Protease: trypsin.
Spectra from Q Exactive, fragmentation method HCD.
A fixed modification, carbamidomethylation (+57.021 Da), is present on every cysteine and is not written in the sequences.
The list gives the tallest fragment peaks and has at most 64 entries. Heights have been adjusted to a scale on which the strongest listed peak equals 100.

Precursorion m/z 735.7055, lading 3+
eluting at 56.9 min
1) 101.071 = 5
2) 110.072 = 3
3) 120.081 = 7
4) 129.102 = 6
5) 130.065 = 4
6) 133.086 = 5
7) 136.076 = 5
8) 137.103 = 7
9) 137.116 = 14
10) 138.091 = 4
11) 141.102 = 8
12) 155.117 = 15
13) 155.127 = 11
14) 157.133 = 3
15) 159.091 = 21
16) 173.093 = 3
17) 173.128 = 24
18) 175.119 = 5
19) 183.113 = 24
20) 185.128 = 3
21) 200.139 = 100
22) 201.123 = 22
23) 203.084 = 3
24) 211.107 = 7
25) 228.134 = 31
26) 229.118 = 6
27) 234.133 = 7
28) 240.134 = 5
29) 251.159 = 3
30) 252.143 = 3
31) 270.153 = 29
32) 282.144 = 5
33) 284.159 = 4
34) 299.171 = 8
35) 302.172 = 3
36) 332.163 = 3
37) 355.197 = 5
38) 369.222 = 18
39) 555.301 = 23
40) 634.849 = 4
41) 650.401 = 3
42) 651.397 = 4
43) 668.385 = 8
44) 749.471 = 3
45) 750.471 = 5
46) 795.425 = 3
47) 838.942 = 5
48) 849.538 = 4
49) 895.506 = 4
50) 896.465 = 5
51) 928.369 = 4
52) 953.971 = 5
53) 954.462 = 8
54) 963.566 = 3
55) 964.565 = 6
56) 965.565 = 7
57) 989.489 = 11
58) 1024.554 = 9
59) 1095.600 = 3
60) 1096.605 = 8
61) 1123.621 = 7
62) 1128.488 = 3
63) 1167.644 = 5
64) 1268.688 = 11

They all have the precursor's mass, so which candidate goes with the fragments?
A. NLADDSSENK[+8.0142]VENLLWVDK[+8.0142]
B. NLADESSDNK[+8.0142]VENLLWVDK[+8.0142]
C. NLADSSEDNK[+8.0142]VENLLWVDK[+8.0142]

Choice A, NLADDSSENK[+8.0142]VENLLWVDK[+8.0142].

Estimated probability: 99%
Annotated peaks:
y1 155.127
y2 270.153
y3 369.222
y4 555.301
y5 668.385
y7 895.506
y8 1024.554
y9 1123.621
y13(2+) 795.425
y14(2+) 838.942
y15(2+) 896.465
y16(2+) 953.971
y17(2+) 989.489
b2 228.134
b3 299.171
y1-18 137.116
y2-18 252.143
b2-17 211.107
b3-17 282.144
b9-18 928.369
a2 200.139
int. LA-28 157.133
int. LA 185.128
int. VE-28 201.123
int. VE 229.118
int. NK[+8.0142] 251.159
immonium W 159.091